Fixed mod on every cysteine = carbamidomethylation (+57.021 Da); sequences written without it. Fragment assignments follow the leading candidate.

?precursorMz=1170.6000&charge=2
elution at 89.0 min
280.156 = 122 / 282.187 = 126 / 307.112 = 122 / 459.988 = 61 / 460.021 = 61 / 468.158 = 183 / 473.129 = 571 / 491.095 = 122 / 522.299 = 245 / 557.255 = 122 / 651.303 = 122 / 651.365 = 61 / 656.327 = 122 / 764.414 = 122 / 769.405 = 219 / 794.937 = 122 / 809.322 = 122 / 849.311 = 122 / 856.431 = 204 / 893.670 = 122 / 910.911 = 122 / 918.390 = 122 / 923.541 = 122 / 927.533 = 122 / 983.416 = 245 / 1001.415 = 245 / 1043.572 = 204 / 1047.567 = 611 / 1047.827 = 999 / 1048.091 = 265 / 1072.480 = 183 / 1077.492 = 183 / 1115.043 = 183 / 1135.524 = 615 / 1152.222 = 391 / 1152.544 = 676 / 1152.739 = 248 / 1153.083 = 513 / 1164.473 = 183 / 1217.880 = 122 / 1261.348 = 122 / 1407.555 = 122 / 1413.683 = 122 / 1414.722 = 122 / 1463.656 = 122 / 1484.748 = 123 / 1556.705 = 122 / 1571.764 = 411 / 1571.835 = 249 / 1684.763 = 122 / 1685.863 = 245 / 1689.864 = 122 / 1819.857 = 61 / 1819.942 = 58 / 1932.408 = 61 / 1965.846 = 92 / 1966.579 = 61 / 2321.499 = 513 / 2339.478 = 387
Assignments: 522.30 y4; 764.41 y6 +LE; 1484.75 y12; 1571.76 y13 +S; 656.33 b7; 769.41 b8 +L; 856.43 b9 +S; 1413.68 b14; 1689.86 b16 +YL
ID: AVVGEEALSSEDLLYLEFLDK 0.90
PTMs: none
Chemical formula: C106H166N22O37
Mass error: +3.0 ppm
Intensity explained: 13%
Cleavages seen: 7 of 20
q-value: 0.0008
Neutral mass: 2339.185 Da
Order not fixed by the main ion series: A1-A7, S10-L14, F18-K21

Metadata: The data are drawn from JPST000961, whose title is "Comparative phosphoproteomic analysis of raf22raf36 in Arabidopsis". Material from Arabidopsis thaliana was analysed. The protease here was trypsin. The data come from TripleTOF 5600.